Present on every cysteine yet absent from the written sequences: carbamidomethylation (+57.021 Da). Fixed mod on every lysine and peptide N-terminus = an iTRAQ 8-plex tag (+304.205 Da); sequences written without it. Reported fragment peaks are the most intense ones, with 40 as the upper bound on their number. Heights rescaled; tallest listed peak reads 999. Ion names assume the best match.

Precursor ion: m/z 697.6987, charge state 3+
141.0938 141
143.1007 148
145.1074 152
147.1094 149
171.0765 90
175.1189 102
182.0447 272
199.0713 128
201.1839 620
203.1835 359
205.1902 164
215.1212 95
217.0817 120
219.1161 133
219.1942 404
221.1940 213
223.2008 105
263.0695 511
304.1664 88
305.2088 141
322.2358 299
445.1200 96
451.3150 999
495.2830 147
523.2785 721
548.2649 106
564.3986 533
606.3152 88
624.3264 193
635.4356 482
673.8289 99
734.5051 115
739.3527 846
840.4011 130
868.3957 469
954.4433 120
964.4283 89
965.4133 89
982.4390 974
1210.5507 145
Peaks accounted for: 451.3150 -> y1 +K, 564.3986 -> y2 +L, 635.4356 -> y3 +A, 734.5051 -> y4 +V, 523.2785 -> b1 +W[+31.9898], 624.3264 -> b2 +T, 739.3527 -> b3 +D, 868.3957 -> b4 +E, 982.4390 -> b5 +N, 1210.5507 -> b7 +ID, 606.3152 -> b2-18, 964.4283 -> b5-18, 965.4133 -> b5-17, 495.2830 -> a1, 840.4011 -> a4, 954.4433 -> a5, 199.0713 -> int(TD-18), 217.0817 -> int(TD), 263.0695 -> int(DM[+15.9949]), 305.2088 -> whole tag
Assignment: W[+31.9898]TDENIDM[+15.9949]VALK, probable
Elemental formula: C77[13C]14H147N21[15N]2O30S
Backbone bonds with an ion: 10 of 11
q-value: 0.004
From protein: Cytoplasmic dynein 1 heavy chain 1 (Dync1h1, P38650)
Residues: 2843-2854

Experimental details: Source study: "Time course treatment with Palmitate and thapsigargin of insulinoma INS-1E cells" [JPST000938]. Species: Rattus rattus. Recorded for this sample: material: INS-1E insulinoma cells; strain: INS-1E. Protein cleavage by trypsin. The spectra come from LTQ Orbitrap Velos, and fragmentation was by HCD.